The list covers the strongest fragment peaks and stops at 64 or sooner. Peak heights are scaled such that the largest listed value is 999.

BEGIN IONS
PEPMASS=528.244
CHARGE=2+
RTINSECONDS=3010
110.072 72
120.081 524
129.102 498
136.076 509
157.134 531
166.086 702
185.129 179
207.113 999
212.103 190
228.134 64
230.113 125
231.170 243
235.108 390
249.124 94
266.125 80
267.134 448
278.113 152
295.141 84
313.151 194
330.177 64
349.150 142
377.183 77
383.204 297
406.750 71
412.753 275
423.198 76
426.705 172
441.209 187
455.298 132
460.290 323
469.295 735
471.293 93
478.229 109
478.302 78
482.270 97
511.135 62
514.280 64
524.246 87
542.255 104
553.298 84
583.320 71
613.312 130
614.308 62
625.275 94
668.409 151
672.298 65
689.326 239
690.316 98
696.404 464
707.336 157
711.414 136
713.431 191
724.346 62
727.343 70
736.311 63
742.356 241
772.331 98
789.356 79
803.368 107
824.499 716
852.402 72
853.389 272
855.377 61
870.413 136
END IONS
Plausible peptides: {"AYNPNTQTF": "99%"}
Formula: C47H66N12O16
Bond coverage: 4 of 8
Source protein: DNA ligase 4 (LIG4, P49917)
Residues: 334-342
Species: Homo sapiens
Measured neutral mass: 1054.473 Da
Order taken from the database: A1-Y2, P4-Q7
Explained peaks:
* 120.081 = imm. F
* 136.076 = imm. Y
* 166.086 = y1
* 207.113 = a2
* 235.108 = b2
* 249.124 = y2-H2O
* 267.134 = y2
* 295.141 = internal PNT-H2O
* 313.151 = internal PNT
* 349.150 = b3
* 377.183 = y3-H2O
* 441.209 = internal PNTQ
* 478.229 = y4-H2O
* 542.255 = internal PNTQT
* 689.326 = y6-H2O
* 690.316 = y6-NH3
* 707.336 = y6
* 772.331 = b7-NH3
* 789.356 = b7
* 803.368 = y7-H2O
Likely co-fragmented peptide: ALQEMVHQV (2+, m/z 527.77): b2 185.129, y3 383.204, y4 482.270, y5 613.312, y6 742.356, y7 870.413

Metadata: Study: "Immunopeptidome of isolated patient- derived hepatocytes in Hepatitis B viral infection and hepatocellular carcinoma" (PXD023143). The sample analysed here came from Homo sapiens. Conditions of this sample: extract: HLA-I bound peptides (immunoprecipitation). Proteolytic digestion was not part of the sample preparation. Instrument: Orbitrap Fusion Lumos (fragmentation by HCD).